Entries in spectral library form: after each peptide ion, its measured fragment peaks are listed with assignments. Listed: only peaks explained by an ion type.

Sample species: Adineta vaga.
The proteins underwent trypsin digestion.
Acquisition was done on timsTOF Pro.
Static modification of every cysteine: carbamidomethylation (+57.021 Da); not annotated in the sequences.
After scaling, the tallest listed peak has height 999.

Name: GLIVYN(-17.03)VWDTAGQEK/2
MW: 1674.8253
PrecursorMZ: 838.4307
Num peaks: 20
284.197 350 b3
383.265 157 b4
461.236 312 y4
546.331 205 b5
615.348 289 a6
633.324 331 y6
643.347 999 b6
688.315 190 y12-NH3(2+)
730.339 570 y7-H2O
731.331 189 y7-NH3
742.406 294 b7
748.348 509 y7
801.399 330 y14-NH3(2+)
916.416 943 y8-H2O
934.423 952 y8
1015.481 252 y9-H2O
1033.491 368 y9
1034.499 372 y9 M+1
1130.520 359 y10
1293.575 164 y11
ID confidence: very likely